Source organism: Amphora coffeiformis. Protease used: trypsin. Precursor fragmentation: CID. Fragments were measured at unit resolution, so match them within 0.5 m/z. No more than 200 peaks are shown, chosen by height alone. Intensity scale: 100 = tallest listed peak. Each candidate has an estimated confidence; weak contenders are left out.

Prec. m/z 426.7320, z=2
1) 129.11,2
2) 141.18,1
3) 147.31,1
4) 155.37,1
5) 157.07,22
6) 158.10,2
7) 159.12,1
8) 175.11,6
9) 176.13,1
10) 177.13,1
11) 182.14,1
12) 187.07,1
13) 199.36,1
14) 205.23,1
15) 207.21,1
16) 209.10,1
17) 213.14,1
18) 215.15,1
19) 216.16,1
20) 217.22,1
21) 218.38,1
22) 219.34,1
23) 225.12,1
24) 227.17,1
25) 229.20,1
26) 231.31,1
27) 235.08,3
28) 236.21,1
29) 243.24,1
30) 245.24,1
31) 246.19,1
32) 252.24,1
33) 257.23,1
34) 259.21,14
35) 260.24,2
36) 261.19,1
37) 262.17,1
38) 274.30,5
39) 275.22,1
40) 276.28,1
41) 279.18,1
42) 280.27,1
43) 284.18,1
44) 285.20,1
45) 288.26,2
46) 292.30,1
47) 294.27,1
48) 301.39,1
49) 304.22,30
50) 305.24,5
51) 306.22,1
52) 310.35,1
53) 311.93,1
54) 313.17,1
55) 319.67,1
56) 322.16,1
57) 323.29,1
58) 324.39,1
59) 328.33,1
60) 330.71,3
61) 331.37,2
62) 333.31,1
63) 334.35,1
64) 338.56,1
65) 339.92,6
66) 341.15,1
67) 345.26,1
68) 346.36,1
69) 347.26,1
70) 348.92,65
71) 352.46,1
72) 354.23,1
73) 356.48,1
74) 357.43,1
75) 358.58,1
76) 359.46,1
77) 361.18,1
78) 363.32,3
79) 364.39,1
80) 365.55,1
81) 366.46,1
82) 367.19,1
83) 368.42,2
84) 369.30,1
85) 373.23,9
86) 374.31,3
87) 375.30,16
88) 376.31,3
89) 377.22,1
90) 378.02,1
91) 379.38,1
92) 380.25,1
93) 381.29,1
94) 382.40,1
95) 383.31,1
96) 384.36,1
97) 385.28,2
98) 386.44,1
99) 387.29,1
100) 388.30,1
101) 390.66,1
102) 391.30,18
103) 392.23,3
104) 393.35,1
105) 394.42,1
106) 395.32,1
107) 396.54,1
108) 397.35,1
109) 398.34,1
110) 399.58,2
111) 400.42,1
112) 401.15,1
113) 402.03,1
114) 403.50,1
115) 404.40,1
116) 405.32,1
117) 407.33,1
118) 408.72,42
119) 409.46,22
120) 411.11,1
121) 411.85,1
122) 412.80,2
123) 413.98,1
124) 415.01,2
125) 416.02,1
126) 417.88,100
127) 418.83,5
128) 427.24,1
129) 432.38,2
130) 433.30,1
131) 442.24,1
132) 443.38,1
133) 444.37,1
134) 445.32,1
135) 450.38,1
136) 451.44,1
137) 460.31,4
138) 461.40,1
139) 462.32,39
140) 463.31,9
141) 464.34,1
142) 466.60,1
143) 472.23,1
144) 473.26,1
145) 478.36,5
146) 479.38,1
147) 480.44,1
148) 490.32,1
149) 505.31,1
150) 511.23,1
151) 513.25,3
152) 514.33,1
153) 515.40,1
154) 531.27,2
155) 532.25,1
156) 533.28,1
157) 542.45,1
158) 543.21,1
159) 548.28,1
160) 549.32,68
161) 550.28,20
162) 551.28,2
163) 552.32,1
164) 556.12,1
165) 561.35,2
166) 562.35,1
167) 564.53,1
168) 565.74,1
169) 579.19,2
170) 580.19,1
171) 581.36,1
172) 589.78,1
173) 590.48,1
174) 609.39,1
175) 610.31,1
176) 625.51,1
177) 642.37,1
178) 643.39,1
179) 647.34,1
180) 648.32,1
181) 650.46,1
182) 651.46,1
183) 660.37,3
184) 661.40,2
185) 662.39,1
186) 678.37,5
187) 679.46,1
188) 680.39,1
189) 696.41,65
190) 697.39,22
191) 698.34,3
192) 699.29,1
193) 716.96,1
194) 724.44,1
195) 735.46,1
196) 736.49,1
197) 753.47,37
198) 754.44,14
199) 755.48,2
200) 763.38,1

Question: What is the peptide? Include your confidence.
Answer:
- VGFSSTVR (confidence 0.99)

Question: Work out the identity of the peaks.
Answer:
157.07 → b2+
175.11 → y1+
274.30 → y2+
304.22 → b3+
348.92 → y6++
363.32 → a4+
373.23 → b4-H2O+
374.31 → b4-H2O+ iso1
375.30 → y3+
376.31 → y3+ iso1
391.30 → b4+
392.23 → b4+ iso1
417.88 → parent-H2O++
460.31 → b5-H2O+
461.40 → b5-H2O+ iso1
462.32 → y4+
463.31 → y4+ iso1
478.36 → b5+
479.38 → b5+ iso1
549.32 → y5+
550.28 → y5+ iso1
561.35 → b6-H2O+
562.35 → b6-H2O+ iso1
579.19 → b6+
580.19 → b6+ iso1
660.37 → b7-H2O+
661.40 → b7-H2O+ iso1
696.41 → y6+
697.39 → y6+ iso1
753.47 → y7+
754.44 → y7+ iso1

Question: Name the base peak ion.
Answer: The signal at m/z 417.88 corresponds to parent-H2O++, namely the whole peptide after loss of water.

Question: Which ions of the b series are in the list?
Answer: b2, b3, b4, b5 and b6.

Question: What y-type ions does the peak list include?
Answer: y1, y2, y3, y4, y5, y6 and y7.

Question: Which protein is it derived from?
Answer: VWFD domain-containing protein (A0A516EZ45), residues 266 to 273.